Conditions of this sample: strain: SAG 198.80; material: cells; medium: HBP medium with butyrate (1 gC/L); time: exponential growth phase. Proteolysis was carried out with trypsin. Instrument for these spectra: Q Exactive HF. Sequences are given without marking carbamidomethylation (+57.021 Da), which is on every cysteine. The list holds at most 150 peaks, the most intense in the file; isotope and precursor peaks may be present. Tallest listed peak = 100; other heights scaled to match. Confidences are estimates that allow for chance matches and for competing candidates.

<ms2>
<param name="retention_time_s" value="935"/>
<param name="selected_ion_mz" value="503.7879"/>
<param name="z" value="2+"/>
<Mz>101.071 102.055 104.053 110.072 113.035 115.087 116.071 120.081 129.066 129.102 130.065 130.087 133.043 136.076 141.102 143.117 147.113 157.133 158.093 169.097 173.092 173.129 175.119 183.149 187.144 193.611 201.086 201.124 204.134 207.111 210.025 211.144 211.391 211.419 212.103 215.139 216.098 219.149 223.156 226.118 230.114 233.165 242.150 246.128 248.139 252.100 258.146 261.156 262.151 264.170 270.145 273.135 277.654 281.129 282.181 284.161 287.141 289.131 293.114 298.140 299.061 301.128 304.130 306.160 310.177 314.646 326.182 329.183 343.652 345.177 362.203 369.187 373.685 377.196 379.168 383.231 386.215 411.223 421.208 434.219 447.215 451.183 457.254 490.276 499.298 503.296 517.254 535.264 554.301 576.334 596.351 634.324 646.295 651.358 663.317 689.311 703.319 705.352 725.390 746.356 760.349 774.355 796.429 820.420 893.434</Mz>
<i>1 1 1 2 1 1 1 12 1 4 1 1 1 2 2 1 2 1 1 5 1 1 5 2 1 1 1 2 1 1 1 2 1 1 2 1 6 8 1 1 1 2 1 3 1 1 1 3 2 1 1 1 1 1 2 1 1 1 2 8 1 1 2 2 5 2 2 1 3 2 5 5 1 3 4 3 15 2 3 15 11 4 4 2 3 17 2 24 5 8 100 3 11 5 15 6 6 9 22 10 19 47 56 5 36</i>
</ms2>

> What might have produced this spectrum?
#1 LPAEPIPGGR (confidence 0.99)

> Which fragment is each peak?
y1 175.119, y4 386.215, y5 499.298, y6 596.351, y7 725.390, y8 796.429, b2 211.144, b3 282.181, b4 411.223, y1-NH3 158.093, y4-NH3 369.187, b3-H2O 264.170, a2 183.149, a4 383.231, internal PGG 212.103, internal PAE 298.140, imm E 102.055

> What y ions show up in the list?
y1, y4, y5, y6, y7 and y8.